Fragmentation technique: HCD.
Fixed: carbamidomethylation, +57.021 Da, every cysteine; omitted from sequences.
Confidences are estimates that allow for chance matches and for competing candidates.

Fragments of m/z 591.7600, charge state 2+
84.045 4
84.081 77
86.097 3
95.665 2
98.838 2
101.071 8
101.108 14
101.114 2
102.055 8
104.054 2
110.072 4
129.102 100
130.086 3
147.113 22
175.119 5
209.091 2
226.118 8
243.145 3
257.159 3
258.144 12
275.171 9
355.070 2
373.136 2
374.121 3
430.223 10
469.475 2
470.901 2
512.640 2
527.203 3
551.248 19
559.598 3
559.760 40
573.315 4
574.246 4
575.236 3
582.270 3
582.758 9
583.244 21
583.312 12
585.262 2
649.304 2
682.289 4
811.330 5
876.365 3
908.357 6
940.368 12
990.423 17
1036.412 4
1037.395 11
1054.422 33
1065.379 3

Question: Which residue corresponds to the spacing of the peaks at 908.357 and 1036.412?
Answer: Measured gap 128.055 versus residue mass 128.059: a match to glutamine (Q).

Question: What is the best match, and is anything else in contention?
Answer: KNEEMM[Oxidation]EQK
Reliability: 0.95
Runners-up: KNEEM[Oxidation]MEQK (confidence 0.05)

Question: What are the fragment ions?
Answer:
147.113 y(1)
275.171 y(2)
551.248 y(4)
682.289 y(5)
811.330 y(6)
940.368 y(7)
1054.422 y(8)
243.145 b(2)
908.357 b(7)
1036.412 b(8)
129.102 y(1)-18
130.086 y(1)-17
257.159 y(2)-18
258.144 y(2)-17
990.423 y(8)-64
1037.395 y(8)-17
226.118 b(2)-17
101.108 a(1)
559.760 p-64(2+)
582.758 p-18(2+)
583.244 p-17(2+)
373.136 internal-NEE
84.045 imm. E-18
84.081 imm. K-17
101.071 imm. Q
102.055 imm. E
104.054 imm. M